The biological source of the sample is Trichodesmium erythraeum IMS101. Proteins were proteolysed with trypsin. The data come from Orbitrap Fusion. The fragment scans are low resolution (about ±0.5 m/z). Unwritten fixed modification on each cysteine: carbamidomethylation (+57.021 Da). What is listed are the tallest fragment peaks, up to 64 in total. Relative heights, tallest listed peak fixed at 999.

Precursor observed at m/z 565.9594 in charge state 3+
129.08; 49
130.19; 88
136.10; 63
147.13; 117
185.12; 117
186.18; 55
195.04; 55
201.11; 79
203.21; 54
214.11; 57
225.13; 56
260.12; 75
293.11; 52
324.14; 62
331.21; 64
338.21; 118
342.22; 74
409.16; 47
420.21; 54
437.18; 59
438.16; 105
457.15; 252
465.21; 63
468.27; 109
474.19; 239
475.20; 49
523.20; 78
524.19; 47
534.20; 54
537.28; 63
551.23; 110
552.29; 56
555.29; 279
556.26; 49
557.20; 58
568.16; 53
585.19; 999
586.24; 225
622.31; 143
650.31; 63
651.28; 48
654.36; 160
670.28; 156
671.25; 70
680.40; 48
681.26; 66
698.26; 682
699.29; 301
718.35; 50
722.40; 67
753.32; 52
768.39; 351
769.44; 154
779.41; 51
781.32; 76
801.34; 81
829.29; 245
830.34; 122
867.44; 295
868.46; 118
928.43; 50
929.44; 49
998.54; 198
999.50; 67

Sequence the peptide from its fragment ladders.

Taking the precursor at m/z 565.9594 with its charge of 3+, we get a neutral mass of 1694.856 Da.

y series, read from the C-terminus, beginning at water plus a proton (19.018):
y1 147.13: +128.11 = K/Q
y3 331.21: +184.08 = maybe A + L/I, or P + S; order not shown
y4 468.27: +137.06 = H
y5 555.29: +87.02 = S
y6 654.36: +99.07 = V
y7 768.39: +114.03 = N
y8 867.44: +99.05 = V
y9 998.54: +131.10 = M
From the last y ion to the intact peptide (MH+): 697.32 = an unresolved gap

b-ion series, N-terminus onward, starting at 1.007 (a proton):
b2 195.04: +194.03 = maybe G + H, or P + P; order not shown
b3 342.22: +147.18 = F
b4 457.15: +114.93 = D
b5 585.19: +128.04 = K/Q
b6 698.26: +113.07 = L/I
b7 829.29: +131.03 = M
b8 928.43: +99.14 = V

From these steps alone: <gap 194.03>FD(K/Q)LMVNVSH<gap 184.08>(K/Q). Mass does not tell L from I, so L stands for either.

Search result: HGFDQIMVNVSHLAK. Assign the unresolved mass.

HG weighs 194.080, for the gap of 194.03.
LA weighs 184.121, for the gap of 184.08.
Whole peptide: calculated 1694.856 Da, measured 1694.856.

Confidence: firm
Fragment assignments:
129.08	y1-H2O
147.13	y1
195.04	b2
201.11	y2-NH3
293.11	b5(2+)
324.14	b3-H2O
331.21	y3
342.22	b3
457.15	b4
468.27	y4
537.28	y5-H2O
555.29	y5
557.20	a5
568.16	b5-NH3
585.19	b5
586.24	b5 13C
654.36	y6
670.28	a6
681.26	b6-NH3
698.26	b6
699.29	b6 13C
768.39	y7
769.44	y7 13C
829.29	b7
830.34	b7 13C
867.44	y8
868.46	y8 13C
928.43	b8
998.54	y9
999.50	y9 13C